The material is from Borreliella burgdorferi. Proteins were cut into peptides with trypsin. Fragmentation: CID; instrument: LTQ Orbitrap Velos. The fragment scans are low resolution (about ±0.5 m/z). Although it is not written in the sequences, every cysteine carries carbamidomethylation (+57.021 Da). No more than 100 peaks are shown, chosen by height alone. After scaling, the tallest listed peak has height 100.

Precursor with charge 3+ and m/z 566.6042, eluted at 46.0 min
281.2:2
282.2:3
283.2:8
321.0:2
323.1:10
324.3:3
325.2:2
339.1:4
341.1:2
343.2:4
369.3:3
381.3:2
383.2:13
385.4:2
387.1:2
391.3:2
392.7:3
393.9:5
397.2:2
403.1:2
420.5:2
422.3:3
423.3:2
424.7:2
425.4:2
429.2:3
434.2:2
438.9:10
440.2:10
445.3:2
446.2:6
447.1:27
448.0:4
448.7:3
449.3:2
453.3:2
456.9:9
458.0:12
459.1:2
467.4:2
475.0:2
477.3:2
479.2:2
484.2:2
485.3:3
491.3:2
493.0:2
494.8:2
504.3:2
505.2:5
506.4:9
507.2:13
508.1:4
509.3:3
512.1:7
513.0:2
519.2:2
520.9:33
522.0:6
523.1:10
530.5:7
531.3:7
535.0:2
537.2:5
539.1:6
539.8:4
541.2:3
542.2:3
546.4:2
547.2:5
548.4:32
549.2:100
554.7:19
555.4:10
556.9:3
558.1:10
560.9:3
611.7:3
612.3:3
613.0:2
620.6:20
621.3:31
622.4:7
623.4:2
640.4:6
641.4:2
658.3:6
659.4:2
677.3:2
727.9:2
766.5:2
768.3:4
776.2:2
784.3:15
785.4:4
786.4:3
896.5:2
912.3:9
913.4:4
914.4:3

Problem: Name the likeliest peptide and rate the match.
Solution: ENTITVQQYDSNGTK, 99%

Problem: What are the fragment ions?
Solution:
440.2 → b4-H2O
456.9 → y8++
458.0 → b8++ or b4
506.4 → y5
520.9 → y9++
542.2 → b5-NH3
620.6 → y11++
621.3 → y6
622.4 → y6 iso1
658.3 → b6
659.4 → b6 iso1
677.3 → y12++
784.3 → y7
785.4 → y7 iso1
912.3 → y8
913.4 → y8 iso1

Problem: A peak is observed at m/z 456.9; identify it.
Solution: You are looking at y8++ at m/z 456.9, which corresponds to the last 8 residues (QYDSNGTK), charge 2+.